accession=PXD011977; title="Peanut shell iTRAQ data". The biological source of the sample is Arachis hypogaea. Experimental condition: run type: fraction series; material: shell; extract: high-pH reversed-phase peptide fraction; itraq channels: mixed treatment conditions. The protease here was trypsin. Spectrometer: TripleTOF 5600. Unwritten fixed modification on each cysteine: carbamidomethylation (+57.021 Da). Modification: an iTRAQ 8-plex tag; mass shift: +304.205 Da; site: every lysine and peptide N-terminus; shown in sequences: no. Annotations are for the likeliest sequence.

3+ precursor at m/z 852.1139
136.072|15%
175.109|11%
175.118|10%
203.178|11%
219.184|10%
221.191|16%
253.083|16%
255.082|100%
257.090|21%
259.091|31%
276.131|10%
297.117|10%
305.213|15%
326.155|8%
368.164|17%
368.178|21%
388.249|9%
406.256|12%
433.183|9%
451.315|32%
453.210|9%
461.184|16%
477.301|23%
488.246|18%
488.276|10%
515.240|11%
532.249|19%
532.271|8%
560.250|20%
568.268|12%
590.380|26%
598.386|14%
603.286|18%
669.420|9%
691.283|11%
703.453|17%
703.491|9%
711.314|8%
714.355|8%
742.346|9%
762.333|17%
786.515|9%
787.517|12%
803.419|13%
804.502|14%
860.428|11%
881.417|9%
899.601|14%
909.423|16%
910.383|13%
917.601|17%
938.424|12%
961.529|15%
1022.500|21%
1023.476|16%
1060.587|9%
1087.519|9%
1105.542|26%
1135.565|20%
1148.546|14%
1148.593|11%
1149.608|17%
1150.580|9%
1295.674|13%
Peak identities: 175.118 is y1 +R | 453.210 is y3 +YD | 938.424 is y7 | 1148.546 is y9 +PI | 406.256 is b1 +T | 477.301 is b2 +A | 590.380 is b3 +I | 703.453 is b4 +L | 804.502 is b5 +T | 917.601 is b6 +I | 786.515 is b5-H2O | 899.601 is b6-H2O | 305.213 is whole tag
Peptide matches:
* TAILTILNDFPIDLEQYDR: 99%
Matched intensity: 19%
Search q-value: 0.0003
Species: Arachis hypogaea